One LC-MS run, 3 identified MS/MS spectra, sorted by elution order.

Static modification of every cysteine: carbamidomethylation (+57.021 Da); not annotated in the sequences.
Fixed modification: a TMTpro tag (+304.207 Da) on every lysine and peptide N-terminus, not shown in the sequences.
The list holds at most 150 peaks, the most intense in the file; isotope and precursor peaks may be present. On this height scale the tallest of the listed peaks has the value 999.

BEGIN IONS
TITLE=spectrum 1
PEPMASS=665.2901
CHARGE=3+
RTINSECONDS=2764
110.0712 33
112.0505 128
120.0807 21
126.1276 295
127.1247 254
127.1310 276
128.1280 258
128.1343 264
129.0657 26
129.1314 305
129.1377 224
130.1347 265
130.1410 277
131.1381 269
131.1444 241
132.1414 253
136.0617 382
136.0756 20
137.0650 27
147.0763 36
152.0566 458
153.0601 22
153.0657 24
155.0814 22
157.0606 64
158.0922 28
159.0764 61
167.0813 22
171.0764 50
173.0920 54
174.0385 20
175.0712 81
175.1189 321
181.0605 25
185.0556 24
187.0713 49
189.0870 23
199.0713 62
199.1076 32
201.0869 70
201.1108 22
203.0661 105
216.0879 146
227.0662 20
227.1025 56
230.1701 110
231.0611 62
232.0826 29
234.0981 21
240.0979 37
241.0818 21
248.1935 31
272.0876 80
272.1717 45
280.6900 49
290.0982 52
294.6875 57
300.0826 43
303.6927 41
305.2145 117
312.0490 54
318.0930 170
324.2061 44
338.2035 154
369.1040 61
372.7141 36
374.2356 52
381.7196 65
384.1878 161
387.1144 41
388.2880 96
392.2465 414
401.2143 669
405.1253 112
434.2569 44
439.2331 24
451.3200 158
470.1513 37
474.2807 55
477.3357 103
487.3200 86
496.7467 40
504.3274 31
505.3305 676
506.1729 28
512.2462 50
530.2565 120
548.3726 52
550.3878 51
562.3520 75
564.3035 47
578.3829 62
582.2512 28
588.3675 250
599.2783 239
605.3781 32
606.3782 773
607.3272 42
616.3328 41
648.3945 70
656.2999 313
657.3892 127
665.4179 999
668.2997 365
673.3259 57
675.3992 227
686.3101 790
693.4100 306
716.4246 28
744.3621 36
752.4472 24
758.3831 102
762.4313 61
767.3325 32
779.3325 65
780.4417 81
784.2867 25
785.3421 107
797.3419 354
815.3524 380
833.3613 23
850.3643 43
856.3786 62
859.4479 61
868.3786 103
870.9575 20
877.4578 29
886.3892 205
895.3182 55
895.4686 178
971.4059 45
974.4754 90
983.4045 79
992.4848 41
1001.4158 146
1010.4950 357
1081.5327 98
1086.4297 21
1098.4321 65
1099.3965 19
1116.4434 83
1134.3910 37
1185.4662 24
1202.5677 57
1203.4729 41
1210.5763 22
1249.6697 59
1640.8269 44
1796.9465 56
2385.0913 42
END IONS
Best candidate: SLTSSDDAESS[+79.9663]EPER
ID confidence: 98%
Could also be: none found
Theoretical neutral mass: 1992.8486 Da
Neutral mass: 1992.848 Da
Residues the ladder does not order: S10-S11, P13-E14
Ions assigned: 126.1276 [tag reporter]; 127.1247 [tag reporter]; 127.1310 [tag reporter]; 128.1280 [tag reporter]; 128.1343 [tag reporter]; 129.1314 [tag reporter]; 129.1377 [tag reporter]; 130.1347 [tag reporter]; 130.1410 [tag reporter]; 131.1381 [tag reporter]; 131.1444 [tag reporter]; 132.1414 [tag reporter]; 147.0763 [int. SS-CO]; 157.0606 [int. SS-H2O]; 158.0922 [y1-NH3]; 159.0764 [int. DA-CO]; 171.0764 [int. TS-H2O]; 173.0920 [int. AE-CO]; 175.0712 [int. SS]; 175.1189 [y1]; 185.0556 [int. SD-H2O]; 187.0713 [int. DA]; 189.0870 [int. TS]; 199.1076 [int. EP-CO]; 201.0869 [int. AE]; 201.1108 [y3²⁺]; 203.0661 [int. SD]; 227.1025 [int. EP]; 231.0611 [int. DD]; 272.0876 [int. SSD-H2O]; 290.0982 [int. SSD]; 300.0826 [int. SDD-H2O]; 305.2145 [whole tag]; 318.0930 [int. SDD]; 384.1878 [y3-NH3]; 392.2465 [b1]; 401.2143 [y3]; 405.1253 [int. SSDD]; 477.3357 [a2]; 487.3200 [b2-H2O]; 505.3305 [b2]; 512.2462 [y4-H2O]; 530.2565 [y4]; 578.3829 [a3]; 588.3675 [b3-H2O]; 599.2783 [y5-H3PO4]; 606.3782 [b3]; 665.4179 [a4]; 675.3992 [b4-H2O]; 686.3101 [y6-H3PO4]; 693.4100 [b4]; 752.4472 [a5]; 762.4313 [b5-H2O]; 780.4417 [b5]; 784.2867 [y6]; 815.3524 [y7-H3PO4]; 877.4578 [b6-H2O]; 886.3892 [y8-H3PO4]; 895.3182 [y7-H2O]; 895.4686 [b6]; 992.4848 [b7-H2O]; 1001.4158 [y9-H3PO4]; 1010.4950 [b7]; 1081.5327 [b8]; 1099.3965 [y9]; 1116.4434 [y10-H3PO4]; 1203.4729 [y11-H3PO4]; 1210.5763 [b9]

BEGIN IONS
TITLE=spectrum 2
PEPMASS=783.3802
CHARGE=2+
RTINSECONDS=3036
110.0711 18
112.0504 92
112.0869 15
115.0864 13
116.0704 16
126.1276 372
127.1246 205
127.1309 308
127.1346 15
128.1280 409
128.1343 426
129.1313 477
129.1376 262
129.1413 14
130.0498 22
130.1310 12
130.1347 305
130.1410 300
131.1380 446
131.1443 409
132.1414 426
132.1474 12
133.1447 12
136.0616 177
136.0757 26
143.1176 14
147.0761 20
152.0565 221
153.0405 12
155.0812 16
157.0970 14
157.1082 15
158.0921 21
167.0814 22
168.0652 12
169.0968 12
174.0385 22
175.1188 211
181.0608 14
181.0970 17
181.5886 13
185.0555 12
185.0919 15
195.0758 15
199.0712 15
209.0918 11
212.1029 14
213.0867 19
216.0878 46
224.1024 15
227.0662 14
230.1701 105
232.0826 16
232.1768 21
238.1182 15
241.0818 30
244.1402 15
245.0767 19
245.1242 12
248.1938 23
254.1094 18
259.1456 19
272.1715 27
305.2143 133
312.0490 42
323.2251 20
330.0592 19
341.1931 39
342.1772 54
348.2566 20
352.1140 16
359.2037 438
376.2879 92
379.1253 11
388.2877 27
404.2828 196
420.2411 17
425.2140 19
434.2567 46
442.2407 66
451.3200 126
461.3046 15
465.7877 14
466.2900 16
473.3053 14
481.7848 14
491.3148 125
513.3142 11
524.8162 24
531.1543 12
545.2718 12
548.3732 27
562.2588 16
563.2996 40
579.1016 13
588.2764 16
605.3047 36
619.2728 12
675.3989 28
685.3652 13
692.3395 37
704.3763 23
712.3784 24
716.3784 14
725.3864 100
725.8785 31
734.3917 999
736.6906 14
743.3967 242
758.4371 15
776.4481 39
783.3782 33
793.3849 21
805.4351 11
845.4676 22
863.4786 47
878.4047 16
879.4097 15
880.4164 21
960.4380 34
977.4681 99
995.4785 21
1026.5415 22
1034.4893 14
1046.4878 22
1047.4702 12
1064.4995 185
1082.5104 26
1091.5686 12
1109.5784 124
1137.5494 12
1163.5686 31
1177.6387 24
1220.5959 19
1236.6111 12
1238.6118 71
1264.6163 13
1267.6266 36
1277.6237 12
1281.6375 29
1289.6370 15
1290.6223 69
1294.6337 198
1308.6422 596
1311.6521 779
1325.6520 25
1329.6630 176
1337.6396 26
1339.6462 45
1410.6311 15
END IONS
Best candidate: VSPSTSYT[+79.9663]PSR
ID confidence: 99%
Could also be: none found
Theoretical neutral mass: 1564.7459 Da
Neutral mass: 1564.746 Da
Residues the ladder does not order: P3-S4, P9-S10
Ions assigned: 112.0869 [Imm-R-NH3]; 126.1276 [tag reporter]; 127.1246 [tag reporter]; 127.1309 [tag reporter]; 127.1346 [tag reporter]; 128.1280 [tag reporter]; 128.1343 [tag reporter]; 129.1313 [tag reporter]; 129.1376 [tag reporter]; 129.1413 [tag reporter]; 130.1310 [tag reporter]; 130.1347 [tag reporter]; 130.1410 [tag reporter]; 131.1380 [tag reporter]; 131.1443 [tag reporter]; 132.1414 [tag reporter]; 132.1474 [tag reporter]; 133.1447 [tag reporter]; 136.0757 [Imm-Y]; 157.0970 [int. SP-CO]; 157.1082 [y1-H2O]; 158.0921 [y1-NH3]; 167.0814 [int. SP-H2O]; 175.1188 [y1]; 185.0919 [int. SP]; 244.1402 [y2-H2O]; 245.1242 [y2-NH3]; 305.2143 [whole tag]; 341.1931 [y3-H2O]; 342.1772 [y3-NH3]; 359.2037 [y3]; 376.2879 [a1]; 404.2828 [b1]; 442.2407 [y4-H3PO4]; 473.3053 [b2-H2O]; 491.3148 [b2]; 605.3047 [y5-H3PO4]; 675.3989 [b4]; 692.3395 [y6-H3PO4]; 734.3917 [precursor-H3PO4²⁺]; 758.4371 [b5-H2O]; 776.4481 [b5]; 783.3782 [precursor²⁺]; 793.3849 [y7-H3PO4]; 845.4676 [b6-H2O]; 863.4786 [b6]; 880.4164 [y8-H3PO4]; 977.4681 [y9-H3PO4]; 1026.5415 [b7]; 1064.4995 [y10-H3PO4]; 1109.5784 [b8-H3PO4]

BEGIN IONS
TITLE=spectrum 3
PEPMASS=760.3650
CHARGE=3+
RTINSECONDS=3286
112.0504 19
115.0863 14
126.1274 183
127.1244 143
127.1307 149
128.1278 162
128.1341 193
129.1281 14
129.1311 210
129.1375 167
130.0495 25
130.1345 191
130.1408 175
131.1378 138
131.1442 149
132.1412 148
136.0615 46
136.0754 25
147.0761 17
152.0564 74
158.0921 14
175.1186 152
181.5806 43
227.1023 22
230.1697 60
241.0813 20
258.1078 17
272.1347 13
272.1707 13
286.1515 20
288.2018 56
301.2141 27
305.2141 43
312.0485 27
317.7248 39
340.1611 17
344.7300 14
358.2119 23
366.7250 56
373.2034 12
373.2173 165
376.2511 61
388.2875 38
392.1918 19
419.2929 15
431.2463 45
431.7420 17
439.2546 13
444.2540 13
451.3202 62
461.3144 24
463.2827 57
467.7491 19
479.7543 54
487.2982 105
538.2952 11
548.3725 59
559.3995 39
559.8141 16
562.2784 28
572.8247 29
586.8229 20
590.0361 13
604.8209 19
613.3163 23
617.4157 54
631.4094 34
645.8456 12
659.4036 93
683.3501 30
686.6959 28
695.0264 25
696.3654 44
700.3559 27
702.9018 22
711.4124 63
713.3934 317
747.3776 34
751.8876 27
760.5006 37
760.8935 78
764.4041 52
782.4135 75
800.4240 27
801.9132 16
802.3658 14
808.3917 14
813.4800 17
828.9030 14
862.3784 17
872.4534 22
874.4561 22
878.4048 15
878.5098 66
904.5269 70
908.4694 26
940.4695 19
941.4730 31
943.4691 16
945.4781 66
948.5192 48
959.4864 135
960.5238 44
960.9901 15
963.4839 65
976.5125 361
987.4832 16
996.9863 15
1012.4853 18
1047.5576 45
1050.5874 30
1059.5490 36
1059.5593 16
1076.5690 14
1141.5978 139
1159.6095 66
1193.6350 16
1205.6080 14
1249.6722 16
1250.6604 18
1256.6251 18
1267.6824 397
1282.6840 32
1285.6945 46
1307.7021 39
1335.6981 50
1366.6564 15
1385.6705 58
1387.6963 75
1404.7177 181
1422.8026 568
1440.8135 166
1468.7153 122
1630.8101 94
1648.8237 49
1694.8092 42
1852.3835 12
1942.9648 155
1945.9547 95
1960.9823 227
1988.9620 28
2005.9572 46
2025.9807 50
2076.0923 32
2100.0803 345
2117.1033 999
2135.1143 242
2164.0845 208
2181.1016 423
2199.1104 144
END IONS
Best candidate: RRDEDM[+15.9949]LYS[+79.9663]PELAQR
ID confidence: 99%
Could also be: none found
Theoretical neutral mass: 2278.0738 Da
Neutral mass: 2278.073 Da
Residues the ladder does not order: L7-Y8, P10-E11, L12-Q14
Ions assigned: 126.1274 [tag reporter]; 127.1244 [tag reporter]; 127.1307 [tag reporter]; 128.1278 [tag reporter]; 128.1341 [tag reporter]; 129.1281 [tag reporter]; 129.1311 [tag reporter]; 129.1375 [tag reporter]; 130.1345 [tag reporter]; 130.1408 [tag reporter]; 131.1378 [tag reporter]; 131.1442 [tag reporter]; 132.1412 [tag reporter]; 136.0754 [Imm-Y]; 158.0921 [y1-NH3]; 175.1186 [y1]; 286.1515 [y2-NH3]; 305.2141 [whole tag]; 358.2119 [b3-NH3²⁺]; 366.7250 [b3²⁺]; 431.2463 [b4²⁺]; 461.3144 [b1]; 479.7543 [b5-H2O²⁺]; 487.2982 [y4]; 562.2784 [b6²⁺]; 617.4157 [b2]; 696.3654 [y6-NH3]; 700.3559 [b8²⁺]; 713.3934 [y6]; 782.4135 [y7-H3PO4]; 862.3784 [y7-H2O]; 945.4781 [y8-H3PO4]; 948.5192 [a5]; 959.4864 [b5-NH3]; 976.5125 [b5]; 1059.5490 [b6-CH4SO]; 1205.6080 [y10-H3PO4]; 1335.6981 [b8-CH4SO]; 1468.7153 [b9-H3PO4]; 1694.8092 [b11-H3PO4]

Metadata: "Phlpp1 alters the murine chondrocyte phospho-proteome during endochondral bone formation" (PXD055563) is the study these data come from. The sample is from Mus musculus. Sample conditions: material: chondrocytes; extract: phosphopeptide enriched (Fe-NTA); fraction: 06. The sample was digested using trypsin. The measurements were made on Orbitrap Fusion Lumos.